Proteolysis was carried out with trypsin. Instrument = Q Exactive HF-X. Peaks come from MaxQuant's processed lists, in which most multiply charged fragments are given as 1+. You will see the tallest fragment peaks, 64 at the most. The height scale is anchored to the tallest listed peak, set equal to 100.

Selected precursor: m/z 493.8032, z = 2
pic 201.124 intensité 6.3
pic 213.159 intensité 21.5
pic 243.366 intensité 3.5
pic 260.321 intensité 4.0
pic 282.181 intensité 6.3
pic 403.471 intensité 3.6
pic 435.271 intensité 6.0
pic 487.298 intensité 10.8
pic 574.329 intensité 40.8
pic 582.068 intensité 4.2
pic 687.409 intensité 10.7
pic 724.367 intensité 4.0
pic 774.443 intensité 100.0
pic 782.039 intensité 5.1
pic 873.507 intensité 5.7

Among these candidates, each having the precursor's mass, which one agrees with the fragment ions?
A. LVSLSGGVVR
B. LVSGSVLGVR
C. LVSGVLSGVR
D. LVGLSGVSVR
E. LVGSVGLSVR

Result: A, LVSLSGGVVR. How many b and y ions does each candidate match? 6 for A, 4 for B, 4 for C, 3 for D and 3 for E.

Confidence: 99%
Peak identities: 774.443 y8; 574.329 y6; 213.159 b2; 487.298 y5; 687.409 y7; 201.124 int. SL; 282.181 b3-H2O; 873.507 y9